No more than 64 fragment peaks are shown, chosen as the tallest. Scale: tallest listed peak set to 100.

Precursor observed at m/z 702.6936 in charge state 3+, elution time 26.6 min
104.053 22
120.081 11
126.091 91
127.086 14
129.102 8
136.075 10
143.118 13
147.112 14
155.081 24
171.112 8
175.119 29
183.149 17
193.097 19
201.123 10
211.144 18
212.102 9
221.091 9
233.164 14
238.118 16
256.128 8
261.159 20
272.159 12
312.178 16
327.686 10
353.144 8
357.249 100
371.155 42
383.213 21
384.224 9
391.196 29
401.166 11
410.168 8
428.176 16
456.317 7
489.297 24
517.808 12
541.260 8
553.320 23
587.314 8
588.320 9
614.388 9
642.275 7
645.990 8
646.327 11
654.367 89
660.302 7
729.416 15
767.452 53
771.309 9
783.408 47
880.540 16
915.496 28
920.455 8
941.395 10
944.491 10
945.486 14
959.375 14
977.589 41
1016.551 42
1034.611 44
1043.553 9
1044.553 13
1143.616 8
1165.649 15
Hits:
1. IGPGTDPSSEMGPLITK[+42.0106]AHR - firm, 99%
Theoretical neutral mass: 2105.0575 Da | Precursor mass error: +0.7 ppm | Bond coverage: 12 of 19 | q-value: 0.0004 | Protein match: methylmalonate-semialdehyde dehydrogenase (CoA acylating) (msdA, Q9L1J1) | Protein positions: 311-330 | Organism: Streptomyces coelicolor | Neutral mass: 2105.059 Da
Marked peaks: 104.053 immonium M, 126.091 immonium K(ac)-NH3, 143.118 a2, 171.112 b2, 175.119 y1, 212.102 GPG internal, 238.118 PGT-H2O internal, 256.128 PGT internal, 312.178 y2, 327.686 y5++, 371.155 PGTD internal, 383.213 y3, 401.166 TDPS internal, 489.297 y8++, 517.808 y9++, 541.260 b6, 553.320 y4, 645.990 y18+++, 646.327 y18+++ isotope, 654.367 y5, 767.452 y6, 783.408 y14++, 880.540 y7, 977.589 y8, 1034.611 y9, 1165.649 y10

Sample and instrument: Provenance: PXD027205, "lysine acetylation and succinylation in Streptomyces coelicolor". Sampled organism(s): Streptomyces coelicolor. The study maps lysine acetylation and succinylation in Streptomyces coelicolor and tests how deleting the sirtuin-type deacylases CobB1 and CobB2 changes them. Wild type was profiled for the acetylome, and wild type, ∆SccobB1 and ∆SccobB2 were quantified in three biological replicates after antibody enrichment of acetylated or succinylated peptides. The sample: strain: M145; material: mycelium cells; medium: TSB with 50 mM glucose; time: log phase, 2 days. Enzyme used for proteolysis: trypsin. Tandem mass spectra were obtained on Q Exactive HF-X by means of HCD fragmentation.